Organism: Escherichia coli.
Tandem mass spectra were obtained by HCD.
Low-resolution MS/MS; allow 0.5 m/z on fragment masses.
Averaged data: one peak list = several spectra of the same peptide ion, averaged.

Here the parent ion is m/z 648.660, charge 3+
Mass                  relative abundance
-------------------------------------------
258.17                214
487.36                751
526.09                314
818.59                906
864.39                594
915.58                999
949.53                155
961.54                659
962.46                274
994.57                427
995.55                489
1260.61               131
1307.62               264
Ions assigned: 487.36 = y_4 | 818.59 = y_7 | 915.58 = y_16++ | 949.53 = y_8 | 995.55 = b_9 | 1307.62 = y_11
Peptide call: ISAVEHDQN(+0.98)MAFIQALR, probability 0.90
Molecular formula: C84H134N24O27S; Monoisotopic mass: 1942.9571 Da; Intensity explained: 58%; Bond coverage: 5 of 16; From protein: T-protein (tyrA, P07023); Location: 240-256; Taxon: Escherichia coli; Stretches of unproven order: S2-H6, D7-N9, A11-I13, Q14-R17